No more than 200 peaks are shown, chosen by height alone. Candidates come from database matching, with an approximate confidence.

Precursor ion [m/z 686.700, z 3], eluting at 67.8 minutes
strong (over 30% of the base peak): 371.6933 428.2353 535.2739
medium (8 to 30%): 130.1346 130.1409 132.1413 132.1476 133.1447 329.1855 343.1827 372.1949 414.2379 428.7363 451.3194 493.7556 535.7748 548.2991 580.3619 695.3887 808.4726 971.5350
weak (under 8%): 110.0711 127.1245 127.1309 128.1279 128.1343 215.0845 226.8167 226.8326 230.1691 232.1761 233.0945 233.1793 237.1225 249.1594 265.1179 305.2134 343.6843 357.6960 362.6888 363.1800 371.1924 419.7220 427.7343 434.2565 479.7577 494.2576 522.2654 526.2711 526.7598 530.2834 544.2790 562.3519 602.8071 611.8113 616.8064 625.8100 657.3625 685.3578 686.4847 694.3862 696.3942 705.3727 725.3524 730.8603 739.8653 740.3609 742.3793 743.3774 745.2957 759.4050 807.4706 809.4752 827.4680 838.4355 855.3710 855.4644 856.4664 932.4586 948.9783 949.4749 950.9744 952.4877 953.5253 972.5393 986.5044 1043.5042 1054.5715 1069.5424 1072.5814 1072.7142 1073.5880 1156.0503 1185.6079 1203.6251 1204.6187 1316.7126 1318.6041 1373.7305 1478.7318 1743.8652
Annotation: 110.0711 is imm(H), 127.1245 is tag reporter, 127.1309 is tag reporter, 128.1279 is tag reporter, 128.1343 is tag reporter, 130.1346 is tag reporter, 130.1409 is tag reporter, 132.1413 is tag reporter, 132.1476 is tag reporter, 133.1447 is tag reporter, 215.0845 is internal MT-H2O, 233.0945 is internal MT, 237.1225 is internal TY-CO, 265.1179 is internal TY, 305.2134 is tag ion, 343.1827 is b3++, 343.6843 is b3++ M+1, 362.6888 is b4-H2O++, 363.1800 is b4-NH3++, 371.6933 is b4++, 372.1949 is b4++ M+1, 419.7220 is b5-NH3++, 428.2353 is b5++, 428.7363 is b5++ M+1, 434.2565 is b1, 451.3194 is y1, 493.7556 is b6++, 494.2576 is b6++ M+1, 530.2834 is b2-H2O, 535.2739 is b7-H2O++, 535.7748 is b7-H2O++ M+1, 544.2790 is b7++, 548.2991 is b2, 562.3519 is y2-H2O, 580.3619 is y2, 616.8064 is b8-H2O++, 625.8100 is b8++, 657.3625 is a3, 695.3887 is y3, 696.3942 is y3 M+1, 725.3524 is b4-NH3, 730.8603 is b10-H2O++, 739.8653 is b10++, 740.3609 is b10++ M+1, 742.3793 is b4, 743.3774 is b4 M+1, 808.4726 is y4, 809.4752 is y4 M+1, 827.4680 is a5, 838.4355 is b5-NH3, 855.4644 is b5, 856.4664 is b5 M+1, 953.5253 is y5-H2O, 971.5350 is y5, 972.5393 is y5 M+1, 986.5044 is b6, 1054.5715 is y6-H2O, 1069.5424 is b7-H2O, 1072.5814 is y6, 1073.5880 is y6 M+1, 1185.6079 is y7-H2O, 1203.6251 is y7, 1204.6187 is y7 M+1, 1316.7126 is y8, 1373.7305 is y9, 1478.7318 is b10
Best match: [TMTpro]-ENHGLMTYLDEK[TMTpro]
Chance of being right: 0.99
PTMs: a TMTpro tag on the N-terminus and a TMTpro tag on K12 | Calculated monoisotopic mass: 2057.0749 Da | Bonds covered: 11 of 11 | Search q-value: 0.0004 | Species: Bdellovibrio bacteriovorus | Observed mass: 2057.078 Da | Order taken from the database: none

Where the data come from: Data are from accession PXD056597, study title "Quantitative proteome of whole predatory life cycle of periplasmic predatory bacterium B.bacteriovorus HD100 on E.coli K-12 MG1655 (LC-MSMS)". Organism: Bdellovibrio bacteriovorus HD100. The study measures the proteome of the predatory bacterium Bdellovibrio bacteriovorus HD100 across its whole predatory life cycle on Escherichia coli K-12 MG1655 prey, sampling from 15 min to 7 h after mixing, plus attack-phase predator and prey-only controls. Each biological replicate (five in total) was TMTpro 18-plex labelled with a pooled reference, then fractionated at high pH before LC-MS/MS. The proteins underwent trypsin digestion. MS/MS acquired on Orbitrap Fusion Lumos.